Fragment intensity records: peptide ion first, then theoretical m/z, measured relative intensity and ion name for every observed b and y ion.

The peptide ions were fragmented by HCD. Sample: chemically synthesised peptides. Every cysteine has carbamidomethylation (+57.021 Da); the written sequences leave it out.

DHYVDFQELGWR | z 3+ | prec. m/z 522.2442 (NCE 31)
mz 175.119 | h 82 | id y1; mz 253.093 | h 40 | id b2; mz 266.156 | h 5 | id y4(2+); mz 361.198 | h 10 | id y2
mz 389.164 | h 5 | id b6(2+); mz 416.156 | h 38 | id b3; mz 418.220 | h 100 | id y3; mz 453.193 | h 3 | id b7(2+)
mz 515.225 | h 29 | id b4; mz 531.304 | h 69 | id y4; mz 630.252 | h 94 | id b5; mz 660.346 | h 81 | id y5
mz 777.320 | h 30 | id b6; mz 788.405 | h 8 | id y6; mz 905.379 | h 12 | id b7; mz 1034.421 | h 15 | id b8

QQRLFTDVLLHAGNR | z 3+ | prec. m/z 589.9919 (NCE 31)
mz 175.119 | h 8 | id y1; mz 277.643 | h 64 | id y5(2+); mz 334.185 | h 26 | id y6(2+); mz 346.183 | h 18 | id y3
mz 390.727 | h 14 | id y7(2+); mz 413.226 | h 3 | id b3; mz 417.220 | h 59 | id y4; mz 440.262 | h 15 | id y8(2+)
mz 445.230 | h 33 | id b7(2+); mz 494.764 | h 29 | id b8(2+); mz 551.306 | h 7 | id b9(2+); mz 554.279 | h 100 | id y5
mz 621.833 | h 3 | id y11(2+); mz 667.363 | h 51 | id y6; mz 676.378 | h 7 | id b11(2+); mz 774.426 | h 2 | id b6
mz 780.448 | h 21 | id y7; mz 889.453 | h 58 | id b7; mz 988.521 | h 38 | id b8; mz 994.543 | h 3 | id y9
mz 1101.605 | h 28 | id b9; mz 1214.689 | h 26 | id b10

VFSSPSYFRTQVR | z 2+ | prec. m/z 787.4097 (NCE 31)
mz 175.119 | h 100 | id y1; mz 247.144 | h 77 | id b2; mz 274.187 | h 10 | id y2; mz 334.176 | h 24 | id b3
mz 402.246 | h 7 | id y3; mz 403.735 | h 3 | id y6(2+); mz 421.208 | h 4 | id b4; mz 485.267 | h 8 | id y7(2+)
mz 503.294 | h 24 | id y4; mz 577.309 | h 48 | id y9(2+); mz 620.825 | h 25 | id y10(2+); mz 664.341 | h 33 | id y11(2+)
mz 737.875 | h 27 | id y12(2+); mz 806.463 | h 4 | id y6; mz 969.526 | h 3 | id y7; mz 1056.558 | h 3 | id y8
mz 1071.526 | h 6 | id b9; mz 1153.611 | h 15 | id y9; mz 1172.573 | h 3 | id b10; mz 1300.632 | h 8 | id b11
mz 1327.675 | h 8 | id y11; mz 1399.700 | h 32 | id b12

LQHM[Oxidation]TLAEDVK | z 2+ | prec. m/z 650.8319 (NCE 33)
mz 147.113 | h 54 | id y1; mz 242.150 | h 22 | id b2; mz 246.181 | h 100 | id y2; mz 361.208 | h 20 | id y3
mz 379.209 | h 38 | id b3; mz 490.251 | h 9 | id y4; mz 526.244 | h 8 | id b4; mz 528.245 | h 10 | id b9(2+)
mz 530.261 | h 86 | id y9(2+); mz 561.288 | h 18 | id y5; mz 594.290 | h 3 | id y10(2+); mz 627.292 | h 6 | id b5
mz 674.372 | h 13 | id y6; mz 740.376 | h 11 | id b6; mz 775.420 | h 36 | id y7; mz 811.413 | h 7 | id b7
mz 922.455 | h 26 | id y8; mz 940.456 | h 7 | id b8; mz 1055.483 | h 21 | id b9; mz 1059.514 | h 29 | id y9
mz 1154.551 | h 4 | id b10

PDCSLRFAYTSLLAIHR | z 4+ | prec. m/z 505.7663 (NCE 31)
mz 156.593 | h 5 | id y2(2+); mz 175.119 | h 15 | id y1; mz 213.087 | h 8 | id b2; mz 213.135 | h 7 | id y3(2+)
mz 248.653 | h 11 | id y4(2+); mz 305.195 | h 20 | id y5(2+); mz 312.178 | h 25 | id y2; mz 361.737 | h 3 | id y6(2+)
mz 365.171 | h 2 | id b6(2+); mz 382.221 | h 2 | id y10(3+); mz 405.253 | h 2 | id y7(2+); mz 425.262 | h 41 | id y3
mz 438.705 | h 2 | id b7(2+); mz 474.224 | h 14 | id b8(2+); mz 496.299 | h 100 | id y4; mz 555.755 | h 14 | id b9(2+)
mz 603.326 | h 2 | id y15(3+); mz 606.279 | h 13 | id b10(2+); mz 609.383 | h 47 | id y5; mz 641.668 | h 2 | id y16(3+)
mz 649.795 | h 25 | id b11(2+); mz 706.337 | h 4 | id b12(2+); mz 722.467 | h 3 | id y6; mz 729.335 | h 2 | id b6
mz 809.499 | h 4 | id y7; mz 947.440 | h 5 | id b8; mz 1110.504 | h 4 | id b9; mz 1298.583 | h 4 | id b11
mz 1411.667 | h 2 | id b12

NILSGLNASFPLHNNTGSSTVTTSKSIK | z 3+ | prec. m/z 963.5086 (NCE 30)
mz 147.113 | h 7 | id y1; mz 228.134 | h 100 | id b2; mz 341.218 | h 36 | id b3; mz 347.229 | h 13 | id y3
mz 428.250 | h 6 | id b4; mz 475.324 | h 7 | id y4; mz 562.356 | h 9 | id y5; mz 663.404 | h 8 | id y6
mz 764.451 | h 15 | id y7; mz 783.436 | h 5 | id b8; mz 831.426 | h 14 | id y16(2+); mz 919.463 | h 6 | id b18(2+)
mz 936.495 | h 46 | id y18(2+); mz 1010.029 | h 19 | id y19(2+); mz 1051.599 | h 6 | id y10; mz 1053.545 | h 25 | id y20(2+)
mz 1089.063 | h 11 | id y21(2+); mz 1146.085 | h 28 | id y22(2+); mz 1195.653 | h 13 | id y12; mz 1202.627 | h 9 | id y23(2+)
mz 1231.138 | h 17 | id y24(2+); mz 1274.654 | h 42 | id y25(2+); mz 1296.701 | h 5 | id y13; mz 1331.196 | h 25 | id y26(2+)
mz 1410.743 | h 11 | id y14; mz 1524.786 | h 12 | id y15; mz 1661.845 | h 8 | id y16

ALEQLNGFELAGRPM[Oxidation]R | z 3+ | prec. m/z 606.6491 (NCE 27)
mz 175.119 | h 2 | id y1; mz 185.128 | h 30 | id b2; mz 314.171 | h 7 | id b3; mz 316.668 | h 1 | id y5(2+)
mz 352.187 | h 2 | id y6(2+); mz 408.729 | h 4 | id y7(2+); mz 419.207 | h 1 | id y3; mz 442.230 | h 6 | id b4
mz 473.250 | h 7 | id y8(2+); mz 546.785 | h 4 | id y9(2+); mz 555.314 | h 3 | id b5; mz 575.295 | h 34 | id y10(2+)
mz 632.317 | h 75 | id y11(2+); mz 688.859 | h 67 | id y12(2+); mz 752.888 | h 63 | id y13(2+); mz 817.409 | h 100 | id y14(2+)
mz 822.414 | h 1 | id b15(2+); mz 873.951 | h 1 | id y15(2+)

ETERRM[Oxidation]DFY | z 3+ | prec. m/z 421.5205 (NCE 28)
mz 182.081 | h 97 | id y1; mz 329.150 | h 3 | id y2; mz 410.193 | h 2 | id b6(2+); mz 452.211 | h 5 | id y6(2+)
mz 467.706 | h 100 | id b7(2+); mz 516.732 | h 12 | id y7(2+); mz 541.240 | h 24 | id b8(2+); mz 567.256 | h 27 | id y8(2+)

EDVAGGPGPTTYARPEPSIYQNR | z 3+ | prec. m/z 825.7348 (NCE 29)
mz 245.077 | h 34 | id b2; mz 344.145 | h 18 | id b3; mz 415.182 | h 5 | id b4; mz 472.204 | h 3 | id b5
mz 529.225 | h 4 | id b6; mz 580.284 | h 2 | id y4; mz 630.328 | h 3 | id y10(2+); mz 665.847 | h 3 | id y11(2+)
mz 747.378 | h 7 | id y12(2+); mz 797.902 | h 10 | id y13(2+); mz 848.426 | h 3 | id y14(2+); mz 877.453 | h 8 | id y7
mz 896.952 | h 26 | id y15(2+); mz 925.463 | h 21 | id y16(2+); mz 973.990 | h 100 | id y17(2+); mz 1002.500 | h 40 | id y18(2+)
mz 1031.011 | h 100 | id y19(2+); mz 1066.530 | h 62 | id y20(2+); mz 1103.548 | h 6 | id y9; mz 1116.064 | h 3 | id y21(2+)

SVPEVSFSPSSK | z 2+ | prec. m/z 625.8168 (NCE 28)
mz 147.113 | h 2 | id y1; mz 187.108 | h 5 | id b2; mz 234.145 | h 1 | id y2; mz 413.203 | h 1 | id b4
mz 418.230 | h 3 | id y4; mz 484.240 | h 1 | id y9(2+); mz 505.262 | h 2 | id y5; mz 532.767 | h 100 | id y10(2+)
mz 582.301 | h 1 | id y11(2+); mz 599.304 | h 1 | id b6; mz 652.330 | h 3 | id y6; mz 739.362 | h 10 | id y7
mz 838.430 | h 11 | id y8; mz 967.473 | h 3 | id y9; mz 1064.526 | h 9 | id y10

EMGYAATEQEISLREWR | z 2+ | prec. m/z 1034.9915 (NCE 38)
mz 175.119 | h 71 | id y1; mz 261.090 | h 19 | id b2; mz 318.112 | h 39 | id b3; mz 361.198 | h 100 | id y2
mz 481.175 | h 5 | id b4; mz 490.241 | h 15 | id y3; mz 552.212 | h 5 | id b5; mz 608.825 | h 27 | id y9(2+)
mz 723.870 | h 5 | id y11(2+); mz 794.908 | h 6 | id y13(2+); mz 846.458 | h 6 | id y6; mz 904.950 | h 6 | id y15(2+)
mz 959.542 | h 5 | id y7; mz 970.470 | h 25 | id y16(2+); mz 1517.771 | h 4 | id y12

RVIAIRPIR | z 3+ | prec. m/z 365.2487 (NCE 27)
mz 175.119 | h 100 | id y1; mz 193.132 | h 13 | id y3(2+); mz 256.177 | h 11 | id b2; mz 288.203 | h 10 | id y2
mz 355.245 | h 38 | id b6(2+); mz 363.243 | h 8 | id y6(2+); mz 369.261 | h 20 | id b3; mz 385.256 | h 79 | id y3
mz 419.785 | h 35 | id y7(2+); mz 440.298 | h 59 | id b4; mz 460.314 | h 28 | id b8(2+); mz 469.319 | h 55 | id y8(2+)
mz 541.357 | h 10 | id y4; mz 553.382 | h 14 | id b5

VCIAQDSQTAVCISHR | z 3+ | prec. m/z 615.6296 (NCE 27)
mz 175.119 | h 9 | id y1; mz 260.106 | h 62 | id b2; mz 373.190 | h 10 | id b3; mz 386.200 | h 5 | id y6(2+)
mz 399.210 | h 8 | id y3; mz 579.788 | h 9 | id y10(2+); mz 637.301 | h 20 | id y11(2+); mz 672.325 | h 25 | id y5
mz 701.331 | h 21 | id y12(2+); mz 736.849 | h 86 | id y13(2+); mz 771.393 | h 16 | id y6; mz 793.391 | h 100 | id y14(2+)
mz 842.430 | h 20 | id y7; mz 873.406 | h 23 | id y15(2+); mz 943.478 | h 15 | id y8

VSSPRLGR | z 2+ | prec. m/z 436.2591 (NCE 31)
mz 175.119 | h 100 | id y1; mz 187.108 | h 27 | id b2; mz 232.140 | h 11 | id y2; mz 299.693 | h 28 | id y5(2+)
mz 343.209 | h 38 | id y6(2+); mz 345.224 | h 14 | id y3; mz 386.725 | h 35 | id y7(2+); mz 598.378 | h 13 | id y5
mz 697.399 | h 15 | id b7; mz 772.442 | h 20 | id y7